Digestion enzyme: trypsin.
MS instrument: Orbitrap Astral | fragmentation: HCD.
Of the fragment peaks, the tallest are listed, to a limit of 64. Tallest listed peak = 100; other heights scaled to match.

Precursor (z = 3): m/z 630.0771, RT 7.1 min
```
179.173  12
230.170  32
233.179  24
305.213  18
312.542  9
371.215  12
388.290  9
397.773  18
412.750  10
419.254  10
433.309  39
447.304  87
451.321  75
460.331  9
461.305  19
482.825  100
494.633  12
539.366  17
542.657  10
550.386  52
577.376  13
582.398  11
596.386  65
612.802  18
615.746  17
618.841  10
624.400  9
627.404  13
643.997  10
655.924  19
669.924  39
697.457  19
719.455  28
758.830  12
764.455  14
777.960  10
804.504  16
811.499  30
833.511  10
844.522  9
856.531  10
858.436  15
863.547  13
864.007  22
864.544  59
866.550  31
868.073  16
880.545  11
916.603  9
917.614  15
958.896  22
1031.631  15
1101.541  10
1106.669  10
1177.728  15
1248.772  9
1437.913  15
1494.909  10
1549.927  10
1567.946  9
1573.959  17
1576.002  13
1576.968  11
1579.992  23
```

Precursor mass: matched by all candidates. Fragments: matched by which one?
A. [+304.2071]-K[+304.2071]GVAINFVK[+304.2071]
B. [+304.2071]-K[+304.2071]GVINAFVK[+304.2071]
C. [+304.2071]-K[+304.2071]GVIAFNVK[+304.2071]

A

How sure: almost certain
Explained peaks: y1 = 451.321, y2 = 550.386, y3 = 697.457, y4 = 811.499, b2^2 = 397.773, b3^2 = 447.304, b4^2 = 482.825, b5^2 = 539.366, b6^2 = 596.386, b7^2 = 669.924, b8 = 1437.913, b8^2 = 719.455, y1-H2O = 433.309, parent-NH3^3 = 624.400, intact tag = 305.213